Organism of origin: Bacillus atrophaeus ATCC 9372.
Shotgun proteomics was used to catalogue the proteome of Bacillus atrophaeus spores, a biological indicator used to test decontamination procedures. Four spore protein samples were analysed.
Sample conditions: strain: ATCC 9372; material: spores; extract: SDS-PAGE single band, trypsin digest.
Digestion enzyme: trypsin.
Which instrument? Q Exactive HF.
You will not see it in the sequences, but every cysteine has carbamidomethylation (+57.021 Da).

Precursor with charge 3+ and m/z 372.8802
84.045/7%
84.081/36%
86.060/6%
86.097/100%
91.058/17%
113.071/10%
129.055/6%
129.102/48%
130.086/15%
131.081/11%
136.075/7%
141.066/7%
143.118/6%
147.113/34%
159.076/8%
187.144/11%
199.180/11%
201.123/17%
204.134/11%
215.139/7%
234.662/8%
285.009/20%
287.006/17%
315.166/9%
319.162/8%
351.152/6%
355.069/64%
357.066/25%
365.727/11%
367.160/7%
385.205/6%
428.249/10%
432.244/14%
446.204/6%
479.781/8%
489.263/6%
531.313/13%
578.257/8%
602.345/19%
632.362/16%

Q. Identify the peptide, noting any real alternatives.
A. GTDIKLGEGVK, 99%

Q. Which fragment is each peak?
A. 86.10 -> immonium L/I, 129.10 -> y(1)-H2O, 84.08 -> immonium K-NH3, 147.11 -> y(1), 602.35 -> y(6), 130.09 -> y(1)-NH3, 432.24 -> y(4), 131.08 -> a(2), 365.73 -> y(7)(2+), 428.25 -> int. KLGE, 159.08 -> b(2), 479.78 -> y(9)(2+), 141.07 -> b(2)-H2O, 84.05 -> immonium E-H2O, 489.26 -> y(5)

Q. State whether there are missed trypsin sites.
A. 1, after K5.

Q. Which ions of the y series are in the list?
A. y1, y4, y5, y6, y7 and y9.